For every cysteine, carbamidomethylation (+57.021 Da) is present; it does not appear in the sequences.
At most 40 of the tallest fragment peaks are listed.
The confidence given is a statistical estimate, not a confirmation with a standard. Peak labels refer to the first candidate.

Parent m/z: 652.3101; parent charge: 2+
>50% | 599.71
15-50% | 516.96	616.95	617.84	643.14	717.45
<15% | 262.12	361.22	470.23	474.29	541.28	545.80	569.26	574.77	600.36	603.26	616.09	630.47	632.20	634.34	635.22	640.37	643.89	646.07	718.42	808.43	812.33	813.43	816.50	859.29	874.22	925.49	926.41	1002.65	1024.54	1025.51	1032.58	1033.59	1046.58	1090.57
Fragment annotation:
* 262.12 = y2
* 361.22 = y3
* 474.29 = y4
* 603.26 = y5
* 717.45 = y6
* 816.50 = y7
* 1046.58 = y9
* 470.23 = b4-H2O
* 569.26 = b5-H2O
* 812.33 = b7-H2O
* 925.49 = b8-H2O
* 1024.54 = b9-H2O
* 643.14 = parent-H2O^2+
* 718.42 = y6 M+1
* 813.43 = b7-H2O M+1
Best candidate: EQDDVNEIVSR (confident, 99%)
Mods: none | Elemental formula: C52H86N16O23 | Theoretical neutral mass: 1302.6052 Da | Intensity explained: 32% | Bonds covered: 7 of 10 | Protein match: Arginine repressor (argR, A0AAC9W373) | Location: 133-143 | Taxon: Eubacterium limosum

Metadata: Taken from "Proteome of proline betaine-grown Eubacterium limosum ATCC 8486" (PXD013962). The sample comes from Eubacterium limosum. Sample details: strain: ATCC 8486; material: cells; medium: defined medium with 50 mM proline betaine; treatment: growth substrate proline betaine. Enzymatic digestion was performed using trypsin. MS used: Orbitrap Fusion. The fragment scans are low resolution (about ±0.5 m/z).